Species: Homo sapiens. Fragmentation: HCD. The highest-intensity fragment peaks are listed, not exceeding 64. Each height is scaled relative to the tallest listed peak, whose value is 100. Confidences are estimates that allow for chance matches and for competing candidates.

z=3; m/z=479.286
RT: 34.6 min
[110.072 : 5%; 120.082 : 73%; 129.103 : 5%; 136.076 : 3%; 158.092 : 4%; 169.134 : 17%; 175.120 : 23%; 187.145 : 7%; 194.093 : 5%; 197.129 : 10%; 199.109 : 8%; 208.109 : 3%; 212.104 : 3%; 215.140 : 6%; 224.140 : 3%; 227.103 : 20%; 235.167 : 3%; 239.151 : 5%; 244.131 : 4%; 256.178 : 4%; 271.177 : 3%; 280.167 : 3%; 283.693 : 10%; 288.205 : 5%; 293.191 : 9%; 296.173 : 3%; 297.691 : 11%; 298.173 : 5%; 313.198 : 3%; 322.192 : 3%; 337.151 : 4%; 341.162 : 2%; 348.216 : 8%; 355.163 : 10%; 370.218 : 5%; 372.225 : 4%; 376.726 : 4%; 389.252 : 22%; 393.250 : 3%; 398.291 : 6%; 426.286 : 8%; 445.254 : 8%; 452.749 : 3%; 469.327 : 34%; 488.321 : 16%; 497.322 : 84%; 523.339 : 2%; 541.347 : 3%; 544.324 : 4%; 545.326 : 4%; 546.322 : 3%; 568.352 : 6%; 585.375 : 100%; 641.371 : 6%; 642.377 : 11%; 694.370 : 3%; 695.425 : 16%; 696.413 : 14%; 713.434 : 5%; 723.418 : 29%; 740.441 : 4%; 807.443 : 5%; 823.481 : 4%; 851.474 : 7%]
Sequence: VRGLAPEQPVTLR (prob. 99%)
Modifications: none
Calculated mass: 1434.8307 Da
Intensity explained: 72%
Measured neutral mass: 1434.836 Da
Residues the ladder does not order: V1-R2
Peak annotations:
m/z 158.092: y1-NH3
m/z 169.134: internal-PV-CO
m/z 175.120: y1
m/z 187.145: internal-TL-CO
m/z 197.129: internal-PV
m/z 199.109: internal-PE-CO
m/z 215.140: internal-TL
m/z 227.103: internal-PE
m/z 239.151: b2-NH3
m/z 256.178: b2
m/z 271.177: y2-NH3
m/z 288.205: y2
m/z 293.191: y5 2+
m/z 296.173: b3-NH3
m/z 297.691: b6 2+
m/z 313.198: b3
m/z 337.151: internal-PEQ-H2O
m/z 348.216: y6-H2O 2+
m/z 355.163: internal-PEQ
m/z 372.225: y3-NH3
m/z 389.252: y3
m/z 398.291: a4
m/z 426.286: b4
m/z 469.327: a5
m/z 488.321: y4
m/z 497.322: b5
m/z 568.352: y5-NH3
m/z 585.375: y5
m/z 695.425: y6-H2O
m/z 696.413: y6-NH3
m/z 713.434: y6
m/z 723.418: b7
m/z 823.481: a8
m/z 851.474: b8